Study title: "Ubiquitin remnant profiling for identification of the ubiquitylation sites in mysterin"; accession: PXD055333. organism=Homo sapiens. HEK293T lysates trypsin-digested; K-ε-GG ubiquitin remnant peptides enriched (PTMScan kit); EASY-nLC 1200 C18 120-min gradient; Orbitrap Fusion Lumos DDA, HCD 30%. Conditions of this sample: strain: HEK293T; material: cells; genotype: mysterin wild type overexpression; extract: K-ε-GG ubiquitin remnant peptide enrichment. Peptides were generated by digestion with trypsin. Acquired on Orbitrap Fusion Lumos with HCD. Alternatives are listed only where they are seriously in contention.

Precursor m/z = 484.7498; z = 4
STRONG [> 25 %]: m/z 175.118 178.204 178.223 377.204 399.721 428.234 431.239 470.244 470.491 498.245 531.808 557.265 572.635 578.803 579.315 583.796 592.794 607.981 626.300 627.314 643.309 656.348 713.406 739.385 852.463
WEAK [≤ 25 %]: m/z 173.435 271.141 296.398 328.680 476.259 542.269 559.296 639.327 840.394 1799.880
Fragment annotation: 175.12 is y1 +R, 559.30 is b5, 656.35 is b6 +P, 328.68 is b6²⁺, 377.20 is b7²⁺ +P, 583.80 is y11-NH3²⁺, 542.27 is b5-NH3, 271.14 is b5-H2O²⁺, 639.33 is b6-NH3
Assignment: FEPGKPPGDTHGQVGTRR (prob. 0.60) or something unlisted (prob. 0.40)
Measured neutral mass: 1934.970 Da